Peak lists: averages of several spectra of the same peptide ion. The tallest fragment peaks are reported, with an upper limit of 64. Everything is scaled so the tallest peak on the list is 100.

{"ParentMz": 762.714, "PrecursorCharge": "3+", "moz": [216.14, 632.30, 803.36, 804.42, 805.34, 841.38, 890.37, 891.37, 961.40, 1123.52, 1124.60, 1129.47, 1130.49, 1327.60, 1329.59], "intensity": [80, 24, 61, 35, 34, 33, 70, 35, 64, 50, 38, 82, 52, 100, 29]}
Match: ATVAMDISK[+42.0106]PTPAASGDEAAAAAK
P(correct): 60%
Could also be: [+42.0106]-ATVAMDISKPTPAASGDEAAAAAK (confidence 30%)
Localization is not certain.
Marked peaks for the first candidate:
216.14: y5++
803.36: y9+
890.37: y10+
961.40: y11+
1129.47: y13+
1327.60: y15+
804.42: y9+ iso1
891.37: y10+ iso1
1130.49: y13+ iso1

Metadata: Origin (species): Zea mays. For these spectra the fragmentation method was HCD. MS2 resolution: low (0.5 m/z tolerance).